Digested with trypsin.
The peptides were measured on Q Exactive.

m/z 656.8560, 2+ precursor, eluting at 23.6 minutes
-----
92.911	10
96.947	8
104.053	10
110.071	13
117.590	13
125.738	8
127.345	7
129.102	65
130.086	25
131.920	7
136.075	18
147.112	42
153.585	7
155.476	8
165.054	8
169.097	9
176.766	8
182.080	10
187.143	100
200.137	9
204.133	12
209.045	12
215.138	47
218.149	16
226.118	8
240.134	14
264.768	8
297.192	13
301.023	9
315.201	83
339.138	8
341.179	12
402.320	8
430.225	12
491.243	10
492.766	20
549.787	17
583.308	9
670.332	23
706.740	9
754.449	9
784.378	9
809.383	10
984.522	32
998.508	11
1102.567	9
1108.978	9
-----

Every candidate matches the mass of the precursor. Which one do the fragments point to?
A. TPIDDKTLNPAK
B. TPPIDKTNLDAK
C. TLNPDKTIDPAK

The peptide is TLNPDKTIDPAK (C).

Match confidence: 99%
Assigned peaks: [(187.143, "a2"), (315.201, "y3"), (129.102, "y1-H2O"), (215.138, "b2"), (147.112, "y1"), (984.522, "y9"), (130.086, "y1-NH3"), (670.332, "int. PDKTID"), (492.766, "y9(2+)"), (549.787, "y10(2+)"), (218.149, "y2"), (297.192, "y3-H2O"), (341.179, "int. PDK"), (430.225, "y4"), (998.508, "b9"), (491.243, "b9-NH3(2+)"), (754.449, "y7-H2O"), (169.097, "int. PA"), (200.137, "y2-H2O")]